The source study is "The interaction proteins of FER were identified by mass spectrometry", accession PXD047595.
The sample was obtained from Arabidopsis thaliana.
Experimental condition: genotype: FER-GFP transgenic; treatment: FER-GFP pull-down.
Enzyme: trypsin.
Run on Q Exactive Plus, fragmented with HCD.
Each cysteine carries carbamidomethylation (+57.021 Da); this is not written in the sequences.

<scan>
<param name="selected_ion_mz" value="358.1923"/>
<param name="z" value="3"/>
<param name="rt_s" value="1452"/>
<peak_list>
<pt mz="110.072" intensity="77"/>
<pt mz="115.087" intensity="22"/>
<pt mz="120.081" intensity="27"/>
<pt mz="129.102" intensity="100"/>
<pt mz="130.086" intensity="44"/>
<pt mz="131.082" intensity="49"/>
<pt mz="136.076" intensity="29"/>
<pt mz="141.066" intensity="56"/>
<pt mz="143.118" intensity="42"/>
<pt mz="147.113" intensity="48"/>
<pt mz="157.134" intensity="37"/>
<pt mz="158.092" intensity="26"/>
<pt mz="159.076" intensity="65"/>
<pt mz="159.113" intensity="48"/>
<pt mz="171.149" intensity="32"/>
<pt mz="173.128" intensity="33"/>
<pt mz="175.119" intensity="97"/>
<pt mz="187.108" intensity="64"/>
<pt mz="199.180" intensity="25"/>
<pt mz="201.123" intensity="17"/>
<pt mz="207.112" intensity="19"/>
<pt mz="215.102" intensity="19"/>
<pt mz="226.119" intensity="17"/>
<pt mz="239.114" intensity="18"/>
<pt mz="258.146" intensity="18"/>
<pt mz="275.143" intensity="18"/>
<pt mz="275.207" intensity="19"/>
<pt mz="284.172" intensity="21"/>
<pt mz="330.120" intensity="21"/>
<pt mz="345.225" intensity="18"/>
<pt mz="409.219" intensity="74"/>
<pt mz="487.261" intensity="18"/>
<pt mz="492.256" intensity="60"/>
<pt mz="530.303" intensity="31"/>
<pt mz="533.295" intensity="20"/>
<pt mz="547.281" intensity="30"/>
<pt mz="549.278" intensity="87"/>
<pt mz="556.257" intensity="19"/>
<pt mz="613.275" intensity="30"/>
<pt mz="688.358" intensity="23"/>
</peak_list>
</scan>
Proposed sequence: ADVVTTTTHK
Match probability: 0.55
Could also be: nothing close
Observed mass: 1071.555 Da
Fragment ions:
  110.072 H immonium
  129.102 y1-H2O
  130.086 y1-NH3
  147.113 y1
  159.076 a2
  258.146 a3
  284.172 y2
  492.256 y9-H2O(2+)
  688.358 b7